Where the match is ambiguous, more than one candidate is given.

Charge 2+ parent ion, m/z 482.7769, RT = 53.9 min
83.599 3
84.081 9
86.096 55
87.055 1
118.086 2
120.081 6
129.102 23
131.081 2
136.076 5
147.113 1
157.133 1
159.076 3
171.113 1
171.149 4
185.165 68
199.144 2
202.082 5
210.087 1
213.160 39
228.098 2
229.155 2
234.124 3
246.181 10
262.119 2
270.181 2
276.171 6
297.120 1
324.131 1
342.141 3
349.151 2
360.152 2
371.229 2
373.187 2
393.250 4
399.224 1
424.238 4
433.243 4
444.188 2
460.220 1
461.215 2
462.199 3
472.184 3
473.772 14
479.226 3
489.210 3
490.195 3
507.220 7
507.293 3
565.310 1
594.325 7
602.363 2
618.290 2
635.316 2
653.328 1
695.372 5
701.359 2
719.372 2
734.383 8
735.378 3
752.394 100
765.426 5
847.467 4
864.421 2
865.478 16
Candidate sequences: {"VLGTSNFKV": "90%", "VLGTNSFVK": "10%"}
Another sequence also explains some of the peaks.
Molecular formula: C44H73N11O13
Error: +0.3 ppm
Intensity explained: 80%
Bond coverage: 8 of 8
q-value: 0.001
From protein: Transferrin receptor protein 1 (TFRC, P02786)
Position in protein: 488-496
Organism: Homo sapiens
Precursor neutral mass: 963.539 Da
Residues the ladder does not order: none
Fragment assignments, assuming the first:
m/z 118.086: y1
m/z 246.181: y2
m/z 393.250: y3
m/z 507.293: y4
m/z 594.325: y5
m/z 695.372: y6
m/z 752.394: y7
m/z 865.478: y8
m/z 433.243: y8++
m/z 213.160: b2
m/z 270.181: b3
m/z 371.229: b4
m/z 719.372: b7
m/z 847.467: b8
m/z 424.238: b8++
m/z 229.155: y2-NH3
m/z 734.383: y7-H2O
m/z 701.359: b7-H2O
m/z 185.165: a2
m/z 473.772: precursor-H2O++
m/z 131.081: internal-GT-CO
m/z 159.076: internal-GT
m/z 171.113: internal-LG
m/z 202.082: internal-SN
m/z 234.124: internal-NF-CO
m/z 262.119: internal-NF
m/z 276.171: internal-FK
m/z 349.151: internal-SNF
m/z 360.152: internal-GTSN
m/z 84.081: immonium K-NH3
m/z 86.096: immonium L/I
m/z 87.055: immonium N
m/z 120.081: immonium F

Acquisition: organism=Homo sapiens. Sample details: run type: fraction series; strain: SK-N-MC expressing HLA-A*02:01; material: cells; health: Ewing sarcoma; treatment: interferon gamma; dose: 100 IU/mL; time: 24 h; extract: HLA class I peptides (bb7.2 immunoprecipitation); fraction: 9. There was no protease digestion in this experiment. Fragmentation was carried out by HCD, with Orbitrap Fusion as the instrument.